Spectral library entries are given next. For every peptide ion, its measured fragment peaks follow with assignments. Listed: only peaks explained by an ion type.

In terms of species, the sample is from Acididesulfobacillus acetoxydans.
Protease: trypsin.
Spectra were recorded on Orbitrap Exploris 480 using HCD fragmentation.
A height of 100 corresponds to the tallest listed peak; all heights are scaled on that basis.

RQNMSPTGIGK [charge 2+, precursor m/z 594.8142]
1. 129.103 / 42 "y1-H2O"
2. 130.087 / 10 "y1-NH3"
3. 147.113 / 26 "y1"
4. 186.124 / 25 "y2-H2O"
5. 204.135 / 93 "y2"
6. 317.220 / 14 "y3"
7. 374.241 / 17 "y4"
8. 427.702 / 15 "b8-H2O++"
9. 572.343 / 16 "y6"
10. 617.283 / 40 "b5"
11. 815.383 / 33 "b7"
12. 872.408 / 100 "b8"
13. 957.498 / 58 "a9"
14. 985.495 / 60 "b9"
15. 1042.508 / 38 "b10"
Probability correct: 0.99

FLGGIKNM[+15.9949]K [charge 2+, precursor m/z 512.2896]
1. 120.081 / 90 "F immonium"
2. 129.103 / 18 "y1-H2O"
3. 130.087 / 3 "y1-NH3"
4. 147.113 / 6 "y1"
5. 233.166 / 100 "a2"
6. 261.161 / 22 "b2"
7. 294.150 / 3 "y2"
8. 318.184 / 3 "b3"
9. 344.193 / 5 "y3-CH4SO"
10. 350.213 / 12 "y7-CH4SO++"
11. 353.701 / 3 "y6++"
12. 382.212 / 31 "y7++"
13. 406.754 / 12 "y8-CH4SO++"
14. 408.193 / 13 "y3"
15. 438.754 / 31 "y8++"
16. 470.275 / 6 "b5-H2O"
17. 472.292 / 5 "y4-CH4SO"
18. 480.291 / 24 "precursor-CH4SO++"
19. 503.282 / 4 "precursor-H2O++"
20. 536.289 / 15 "y4"
21. 642.396 / 5 "y6-CH4SO"
22. 649.376 / 3 "y5"
23. 699.419 / 61 "y7-CH4SO"
24. 706.393 / 8 "y6"
25. 746.394 / 8 "y7-NH3"
26. 763.418 / 99 "y7"
27. 812.500 / 7 "y8-CH4SO"
28. 876.503 / 11 "y8"
Probability correct: 0.99

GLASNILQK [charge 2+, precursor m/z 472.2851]
1. 129.103 / 5 "y1-H2O"
2. 130.087 / 4 "y1-NH3"
3. 131.082 / 2 "int AS-CO"
4. 143.119 / 100 "a2"
5. 147.114 / 9 "y1"
6. 159.077 / 2 "int AS"
7. 171.114 / 42 "b2"
8. 185.130 / 2 "int LA"
9. 202.083 / 3 "int SN"
10. 228.136 / 1 "int NI"
11. 242.151 / 10 "b3"
12. 257.162 / 5 "y2-H2O"
13. 258.146 / 9 "y2-NH3"
14. 273.121 / 5 "int ASN"
15. 275.173 / 11 "y2"
16. 315.168 / 5 "int SNI"
17. 386.205 / 9 "int LASN"
18. 388.257 / 17 "y3"
19. 428.255 / 3 "int SNIL"
20. 501.341 / 6 "y4"
21. 539.289 / 2 "b6-NH3"
22. 556.310 / 2 "b6"
23. 598.357 / 1 "y5-NH3"
24. 615.386 / 11 "y5"
25. 685.390 / 2 "y6-NH3"
26. 702.418 / 35 "y6"
27. 755.446 / 5 "y7-H2O"
28. 773.456 / 70 "y7"
Probability correct: 0.99

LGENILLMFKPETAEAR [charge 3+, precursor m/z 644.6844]
1. 104.054 / 14 "M immonium"
2. 120.082 / 38 "F immonium"
3. 143.118 / 16 "a2"
4. 171.114 / 15 "b2"
5. 175.120 / 15 "y1"
6. 301.117 / 15 "int GEN"
7. 520.295 / 12 "int LMFK"
8. 646.836 / 16 "y11++"
9. 676.339 / 14 "y6"
10. 703.380 / 21 "y12++"
11. 703.878 / 31 "y12++ 13C"
12. 773.380 / 100 "y7"
13. 816.945 / 13 "y14++"
14. 901.468 / 22 "y8"
15. 1048.555 / 15 "y9"
16. 1179.568 / 22 "y10"
Probability correct: 0.99